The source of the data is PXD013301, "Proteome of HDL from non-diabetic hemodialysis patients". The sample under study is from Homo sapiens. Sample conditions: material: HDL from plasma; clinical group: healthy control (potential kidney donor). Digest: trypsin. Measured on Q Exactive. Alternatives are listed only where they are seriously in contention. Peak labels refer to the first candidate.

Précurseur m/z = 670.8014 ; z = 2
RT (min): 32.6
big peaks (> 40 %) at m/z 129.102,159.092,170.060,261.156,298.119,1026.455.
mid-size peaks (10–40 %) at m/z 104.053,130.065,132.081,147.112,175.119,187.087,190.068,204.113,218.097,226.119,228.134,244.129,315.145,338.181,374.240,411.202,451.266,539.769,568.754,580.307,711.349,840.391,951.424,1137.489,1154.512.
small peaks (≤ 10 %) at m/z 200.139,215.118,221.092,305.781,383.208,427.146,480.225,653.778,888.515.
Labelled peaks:
y1+	175.119
y2+	338.181
y3+	451.266
y4+	580.307
y5+	711.349
y6+	840.391
y7+	1026.455
y8+	1154.512
b2+	315.145
y8-NH3+	1137.489
y8-H2O++	568.754
b2-NH3+	298.119
imm M	104.053
imm W	159.092
Top hit: WQE[Carbamidomethyl]EMELYR, probability 75% or another sequence or form, probability 25%
Neutral mass: 1339.588 Da